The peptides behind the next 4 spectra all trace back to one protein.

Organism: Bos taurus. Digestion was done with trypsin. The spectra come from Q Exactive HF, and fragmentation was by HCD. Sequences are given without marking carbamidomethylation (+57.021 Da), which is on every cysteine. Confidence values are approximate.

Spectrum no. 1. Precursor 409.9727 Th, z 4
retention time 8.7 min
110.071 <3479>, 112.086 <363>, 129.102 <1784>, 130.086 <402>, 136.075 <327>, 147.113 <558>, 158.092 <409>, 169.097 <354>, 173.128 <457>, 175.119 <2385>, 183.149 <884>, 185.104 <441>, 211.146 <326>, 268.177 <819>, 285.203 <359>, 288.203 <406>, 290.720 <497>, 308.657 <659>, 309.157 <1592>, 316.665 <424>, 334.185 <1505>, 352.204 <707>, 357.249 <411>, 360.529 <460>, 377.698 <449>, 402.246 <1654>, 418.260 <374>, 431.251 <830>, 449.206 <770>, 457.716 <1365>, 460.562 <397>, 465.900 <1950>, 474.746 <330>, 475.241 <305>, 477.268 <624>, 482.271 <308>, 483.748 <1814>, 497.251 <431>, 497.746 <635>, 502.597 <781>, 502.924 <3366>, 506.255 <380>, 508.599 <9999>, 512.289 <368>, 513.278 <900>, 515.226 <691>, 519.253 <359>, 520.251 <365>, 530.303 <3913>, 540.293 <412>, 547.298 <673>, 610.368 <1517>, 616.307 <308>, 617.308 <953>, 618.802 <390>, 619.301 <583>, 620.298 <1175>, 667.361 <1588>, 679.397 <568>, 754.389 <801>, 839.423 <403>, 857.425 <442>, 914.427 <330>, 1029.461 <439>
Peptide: IKRPIDCSHQNLR
Confidence in the match: 0.99
What each peak is:
110.071: immonium H
112.086: immonium R-NH3
158.092: y1-NH3
175.119: y1
183.149: internal PI-CO
211.146: internal PI
285.203: internal KR
288.203: y2
334.185: y5^2
377.698: y6^2
402.246: y3
449.206: y7-NH3^2
457.716: y7^2
465.900: y11^3
482.271: internal RPID
508.599: y12^3
513.278: y4-NH3
515.226: y8^2
530.303: y4
620.298: y10^2
667.361: y5
754.389: y6
914.427: y7
1029.461: y8

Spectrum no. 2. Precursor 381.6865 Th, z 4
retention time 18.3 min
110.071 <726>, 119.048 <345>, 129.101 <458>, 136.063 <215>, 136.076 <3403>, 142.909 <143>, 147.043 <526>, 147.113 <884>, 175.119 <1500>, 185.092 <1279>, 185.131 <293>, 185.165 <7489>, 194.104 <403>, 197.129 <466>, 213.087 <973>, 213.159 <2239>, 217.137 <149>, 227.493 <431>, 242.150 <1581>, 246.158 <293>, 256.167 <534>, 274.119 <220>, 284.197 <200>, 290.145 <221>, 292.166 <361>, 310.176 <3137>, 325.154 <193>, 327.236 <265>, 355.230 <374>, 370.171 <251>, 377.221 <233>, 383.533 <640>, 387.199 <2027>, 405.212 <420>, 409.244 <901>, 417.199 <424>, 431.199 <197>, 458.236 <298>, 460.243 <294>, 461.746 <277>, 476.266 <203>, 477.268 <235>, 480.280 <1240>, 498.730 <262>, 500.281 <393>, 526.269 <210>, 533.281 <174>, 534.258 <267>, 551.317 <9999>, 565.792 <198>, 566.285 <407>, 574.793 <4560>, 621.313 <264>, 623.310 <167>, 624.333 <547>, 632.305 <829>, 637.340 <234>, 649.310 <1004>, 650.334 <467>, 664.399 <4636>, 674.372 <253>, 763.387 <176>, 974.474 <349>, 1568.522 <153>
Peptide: YPDPEREHLPDR
Confidence in the match: 0.99
What each peak is:
110.071: immonium H
136.076: immonium Y
175.119: y1
194.104: y3^2
290.145: y2
370.171: y3-NH3
383.533: y9^3
387.199: y3
461.746: y7^2
500.281: y4
526.269: y8^2
565.792: y9-H2O^2
566.285: y9-NH3^2
574.793: y9^2
632.305: y10^2
637.340: y5

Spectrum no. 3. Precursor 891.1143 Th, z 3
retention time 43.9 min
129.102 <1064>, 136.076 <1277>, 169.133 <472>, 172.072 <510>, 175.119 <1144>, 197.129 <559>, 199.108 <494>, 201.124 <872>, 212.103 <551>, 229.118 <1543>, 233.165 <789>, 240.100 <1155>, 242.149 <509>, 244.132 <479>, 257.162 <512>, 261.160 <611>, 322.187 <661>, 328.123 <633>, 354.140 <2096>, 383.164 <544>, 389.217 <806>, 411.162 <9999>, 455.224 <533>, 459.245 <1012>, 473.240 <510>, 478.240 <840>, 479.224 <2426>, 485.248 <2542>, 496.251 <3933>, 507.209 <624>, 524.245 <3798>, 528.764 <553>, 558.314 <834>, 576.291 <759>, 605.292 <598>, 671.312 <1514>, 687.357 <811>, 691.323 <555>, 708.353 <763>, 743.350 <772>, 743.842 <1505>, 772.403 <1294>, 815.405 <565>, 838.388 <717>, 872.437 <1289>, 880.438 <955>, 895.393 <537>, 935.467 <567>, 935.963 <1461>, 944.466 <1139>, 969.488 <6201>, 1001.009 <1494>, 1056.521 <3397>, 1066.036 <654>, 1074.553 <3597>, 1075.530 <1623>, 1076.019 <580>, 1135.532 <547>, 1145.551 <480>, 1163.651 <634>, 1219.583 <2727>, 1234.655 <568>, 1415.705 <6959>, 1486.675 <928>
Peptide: (-17.03)-QQNGIFIQTDKPVYSPGQEVHFR
Confidence in the match: 0.99
What each peak is:
136.076: immonium Y
169.133: internal PV-CO
172.072: internal NG
175.119: y1
197.129: internal PV
201.124: internal EV-CO
212.103: a2
229.118: internal EV
233.165: internal IF-CO
240.100: b2
242.149: internal IQ
261.160: internal IF
322.187: y2
354.140: b3
383.164: a4
389.217: internal FIQ
411.162: b4
459.245: y3
485.248: y8^2
496.251: a5
524.245: b5
528.764: y9^2
558.314: y4
671.312: b6
687.357: y5
708.353: y12^2
772.403: y13^2
872.437: y7
880.438: y15^2
935.467: y16-H2O^2
935.963: y16-NH3^2
944.466: y16^2
969.488: y8
1001.009: y17^2
1056.521: y9
1066.036: y18-NH3^2
1074.553: y18^2
1219.583: y10
1415.705: y12

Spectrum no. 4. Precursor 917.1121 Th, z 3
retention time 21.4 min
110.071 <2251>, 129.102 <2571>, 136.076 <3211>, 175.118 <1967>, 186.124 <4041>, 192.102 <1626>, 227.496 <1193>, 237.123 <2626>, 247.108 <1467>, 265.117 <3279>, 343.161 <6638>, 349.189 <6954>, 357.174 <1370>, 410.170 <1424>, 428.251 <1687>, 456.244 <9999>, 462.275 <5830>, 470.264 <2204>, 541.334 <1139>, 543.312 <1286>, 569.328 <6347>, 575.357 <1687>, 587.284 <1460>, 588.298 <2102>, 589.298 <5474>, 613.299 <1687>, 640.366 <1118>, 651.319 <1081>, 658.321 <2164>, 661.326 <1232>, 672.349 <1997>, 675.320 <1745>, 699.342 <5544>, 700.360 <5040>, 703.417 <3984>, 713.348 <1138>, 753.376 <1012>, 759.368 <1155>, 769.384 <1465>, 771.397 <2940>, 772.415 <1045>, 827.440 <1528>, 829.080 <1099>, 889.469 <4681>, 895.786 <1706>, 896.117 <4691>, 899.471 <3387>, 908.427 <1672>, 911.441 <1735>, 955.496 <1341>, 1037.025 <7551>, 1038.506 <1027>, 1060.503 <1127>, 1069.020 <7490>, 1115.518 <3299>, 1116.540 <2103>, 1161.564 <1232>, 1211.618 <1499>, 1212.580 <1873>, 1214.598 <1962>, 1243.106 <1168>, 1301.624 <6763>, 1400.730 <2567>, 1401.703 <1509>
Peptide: YTYGKPM(+15.99)QGVAHVSVCQKPYTYR
Confidence in the match: 0.99
What each peak is:
110.071: immonium H
136.076: immonium Y
175.118: y1
237.123: a2
247.108: b2-H2O
265.117: b2
349.189: internal YGK
410.170: b3-H2O
613.299: b5
651.319: y10^2
675.320: b12^2
699.342: y5
759.368: b14-H2O^2
769.384: y12^2
827.440: y6
911.441: p-NH3^3
955.496: y7
1037.025: y18-CH4SO^2
1060.503: y18-NH3^2
1069.020: y18^2
1115.518: y8
1161.564: y20^2
1212.580: b11
1214.598: y9
1243.106: y21^2
1301.624: y10

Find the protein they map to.
Alpha-2-macroglobulin like 1 (A2ML1, F1MB32).

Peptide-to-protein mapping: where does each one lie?
QQNGIFIQTDKPVYSPGQEVHFR (120-142), YTYGKPMQGVAHVSVCQKPYTYR (246-268), YPDPEREHLPDR (269-280), IKRPIDCSHQNLR (689-701).

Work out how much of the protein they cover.
5%, that is 71 of 1458 residues.